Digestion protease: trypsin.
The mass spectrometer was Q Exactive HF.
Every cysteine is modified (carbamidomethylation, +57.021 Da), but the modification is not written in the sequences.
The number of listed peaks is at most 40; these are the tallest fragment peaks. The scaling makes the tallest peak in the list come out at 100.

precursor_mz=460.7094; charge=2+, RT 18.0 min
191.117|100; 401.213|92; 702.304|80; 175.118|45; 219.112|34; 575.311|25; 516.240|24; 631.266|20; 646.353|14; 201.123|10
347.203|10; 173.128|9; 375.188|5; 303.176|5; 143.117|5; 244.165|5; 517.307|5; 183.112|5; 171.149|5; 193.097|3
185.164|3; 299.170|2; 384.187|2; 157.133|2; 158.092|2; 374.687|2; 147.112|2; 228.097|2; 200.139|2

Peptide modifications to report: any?
The answer is no.

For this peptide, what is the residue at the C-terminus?
Arginine, symbol R.

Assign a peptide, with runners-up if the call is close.
AFADDPER [98%]

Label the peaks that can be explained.
* 158.092 = y1-NH3
* 175.118 = y1
* 191.117 = a2
* 219.112 = b2
* 384.187 = y3-NH3
* 401.213 = y3
* 516.240 = y4
* 631.266 = y5
* 702.304 = y6

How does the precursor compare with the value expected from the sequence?
That is an error of +0.7 ppm, since the calculated m/z is 460.7091.

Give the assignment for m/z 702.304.
The ion observed at m/z 702.304 is y6. It represents the last 6 residues (ADDPER), charge 1+.

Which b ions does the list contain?
b2.

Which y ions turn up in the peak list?
y1, y3, y4, y5 and y6.